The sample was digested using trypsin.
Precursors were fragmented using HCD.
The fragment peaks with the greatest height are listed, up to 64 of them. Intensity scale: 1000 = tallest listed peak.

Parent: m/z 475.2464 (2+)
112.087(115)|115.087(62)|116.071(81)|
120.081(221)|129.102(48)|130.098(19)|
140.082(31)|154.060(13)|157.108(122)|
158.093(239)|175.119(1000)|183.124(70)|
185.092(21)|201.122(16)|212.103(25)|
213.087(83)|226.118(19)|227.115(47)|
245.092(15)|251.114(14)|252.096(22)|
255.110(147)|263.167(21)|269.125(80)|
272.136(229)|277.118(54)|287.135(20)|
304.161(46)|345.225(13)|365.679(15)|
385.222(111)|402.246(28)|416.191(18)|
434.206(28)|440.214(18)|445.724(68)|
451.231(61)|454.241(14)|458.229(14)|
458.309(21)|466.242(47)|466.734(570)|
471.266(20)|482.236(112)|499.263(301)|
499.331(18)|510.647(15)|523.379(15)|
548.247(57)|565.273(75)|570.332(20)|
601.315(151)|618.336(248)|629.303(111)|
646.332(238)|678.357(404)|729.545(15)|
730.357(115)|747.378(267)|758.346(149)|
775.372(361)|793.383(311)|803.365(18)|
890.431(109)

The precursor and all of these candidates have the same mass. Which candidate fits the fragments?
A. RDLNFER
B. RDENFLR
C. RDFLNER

A. Matched ions (b and y): 11 for A, 5 for B and 7 for C.

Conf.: firm
What each peak is:
  175.12 y1
  304.16 y2
  451.23 y3
  565.27 y4
  678.36 y5
  793.38 y6
  272.14 b2
  385.22 b3
  499.26 b4
  646.33 b5
  775.37 b6
  157.11 y1-H2O
  158.09 y1-NH3
  287.14 y2-NH3
  434.21 y3-NH3
  548.25 y4-NH3
  255.11 b2-NH3
  482.24 b4-NH3
  629.30 b5-NH3
  758.35 b6-NH3
  471.27 a4
  618.34 a5
  747.38 a6
  466.24 p-H2O++
  466.73 p-NH3++
  277.12 int(FE)
  112.09 imm. R-NH3
  120.08 imm. F